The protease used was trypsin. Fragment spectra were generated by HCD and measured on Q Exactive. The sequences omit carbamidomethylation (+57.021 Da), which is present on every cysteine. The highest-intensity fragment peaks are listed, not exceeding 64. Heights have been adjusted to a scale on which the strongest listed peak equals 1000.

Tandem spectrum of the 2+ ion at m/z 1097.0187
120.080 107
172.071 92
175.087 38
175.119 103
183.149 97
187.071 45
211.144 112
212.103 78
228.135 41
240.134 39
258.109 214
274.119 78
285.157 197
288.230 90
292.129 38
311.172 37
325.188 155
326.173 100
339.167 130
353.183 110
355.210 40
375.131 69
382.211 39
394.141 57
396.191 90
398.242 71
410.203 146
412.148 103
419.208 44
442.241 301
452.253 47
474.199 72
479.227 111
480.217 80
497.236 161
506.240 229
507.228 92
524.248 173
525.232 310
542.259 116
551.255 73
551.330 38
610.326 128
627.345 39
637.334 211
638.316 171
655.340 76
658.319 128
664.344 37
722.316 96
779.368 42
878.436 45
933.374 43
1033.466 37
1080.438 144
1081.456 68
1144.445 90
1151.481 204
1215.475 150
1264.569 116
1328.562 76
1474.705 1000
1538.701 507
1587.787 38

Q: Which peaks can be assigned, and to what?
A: 120.080 F immonium, 175.119 y1, 187.071 b2, 258.109 b3, 285.157 internal LGN, 325.188 internal NIP, 353.183 b4-H2O, 355.210 y3-CH4SO, 382.211 internal GNIP, 398.242 internal LGNI, 410.203 b5-H2O, 419.208 y3, 442.241 y4-CH4SO, 506.240 y4, 524.248 b6-H2O, 525.232 b6-NH3, 542.259 b6, 627.345 a7, 637.334 b7-H2O, 638.316 b7-NH3, 655.340 b7, 658.319 y6-CH4SO, 722.316 y6, 933.374 y8-CH4SO, 1080.438 y9-CH4SO, 1144.445 y9, 1151.481 y10-CH4SO, 1215.475 y10, 1264.569 y11-CH4SO, 1328.562 y11, 1474.705 y13-CH4SO, 1538.701 y13, 1587.787 y14-CH4SO

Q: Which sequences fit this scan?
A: EGALGNIPIIAFCDTDSPM[Oxidation]R - 99%

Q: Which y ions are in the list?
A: y1, y3, y4, y6, y9, y10, y11 and y13.